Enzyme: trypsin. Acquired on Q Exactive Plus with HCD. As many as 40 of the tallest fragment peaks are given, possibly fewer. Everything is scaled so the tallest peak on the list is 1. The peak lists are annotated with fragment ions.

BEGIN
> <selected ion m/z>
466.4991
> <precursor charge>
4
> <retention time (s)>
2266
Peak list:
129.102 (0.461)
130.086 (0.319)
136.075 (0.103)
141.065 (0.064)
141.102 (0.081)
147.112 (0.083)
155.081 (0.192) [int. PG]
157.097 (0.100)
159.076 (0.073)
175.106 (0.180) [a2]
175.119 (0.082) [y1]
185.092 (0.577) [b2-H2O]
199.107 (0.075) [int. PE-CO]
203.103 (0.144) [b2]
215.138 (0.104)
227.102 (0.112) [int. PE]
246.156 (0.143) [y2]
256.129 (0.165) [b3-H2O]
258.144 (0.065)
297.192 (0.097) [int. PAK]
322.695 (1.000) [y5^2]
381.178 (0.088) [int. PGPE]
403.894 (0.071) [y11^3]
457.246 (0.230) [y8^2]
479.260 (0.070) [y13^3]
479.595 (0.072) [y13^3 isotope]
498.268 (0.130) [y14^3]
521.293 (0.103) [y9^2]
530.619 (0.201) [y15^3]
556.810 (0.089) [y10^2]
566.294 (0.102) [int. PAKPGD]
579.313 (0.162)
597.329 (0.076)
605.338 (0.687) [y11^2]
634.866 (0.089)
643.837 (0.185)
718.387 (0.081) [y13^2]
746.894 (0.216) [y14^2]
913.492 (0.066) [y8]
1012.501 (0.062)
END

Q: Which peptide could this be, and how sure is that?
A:
1. TTAPGPEPAKPGDLREAR, 99%

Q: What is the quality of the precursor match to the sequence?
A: Taking 466.4984 as the calculated m/z, the error equals +1.4 ppm.

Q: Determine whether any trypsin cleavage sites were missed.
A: 1 altogether: after R15.